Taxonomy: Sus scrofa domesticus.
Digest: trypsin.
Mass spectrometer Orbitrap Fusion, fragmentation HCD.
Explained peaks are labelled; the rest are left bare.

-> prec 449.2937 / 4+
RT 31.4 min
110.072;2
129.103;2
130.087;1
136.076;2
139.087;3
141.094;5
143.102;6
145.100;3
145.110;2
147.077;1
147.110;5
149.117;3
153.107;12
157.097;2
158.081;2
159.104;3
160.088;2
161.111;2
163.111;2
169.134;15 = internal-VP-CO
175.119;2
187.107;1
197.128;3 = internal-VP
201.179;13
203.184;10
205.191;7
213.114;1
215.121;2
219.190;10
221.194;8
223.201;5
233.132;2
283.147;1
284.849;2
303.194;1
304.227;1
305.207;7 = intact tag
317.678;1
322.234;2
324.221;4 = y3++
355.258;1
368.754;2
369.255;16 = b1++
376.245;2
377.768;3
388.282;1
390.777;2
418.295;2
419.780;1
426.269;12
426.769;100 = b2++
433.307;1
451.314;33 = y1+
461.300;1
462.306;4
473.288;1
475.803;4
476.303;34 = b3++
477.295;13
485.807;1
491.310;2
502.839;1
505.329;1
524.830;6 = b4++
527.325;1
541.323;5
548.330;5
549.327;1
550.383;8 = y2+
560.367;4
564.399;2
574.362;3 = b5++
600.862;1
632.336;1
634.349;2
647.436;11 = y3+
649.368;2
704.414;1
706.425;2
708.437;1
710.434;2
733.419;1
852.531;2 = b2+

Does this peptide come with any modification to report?
Yes. Modification list: an iTRAQ 8-plex tag on the N-terminus, an iTRAQ 8-plex tag on K1 and an iTRAQ 8-plex tag on K8.

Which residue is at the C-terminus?
Lysine, symbol K.

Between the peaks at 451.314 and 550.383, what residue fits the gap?
The gap is 99.069, which matches valine (V), residue mass 99.068.

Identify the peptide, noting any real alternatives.
(itraq8)-K(itraq8)DVPVPVK(itraq8) (0.99)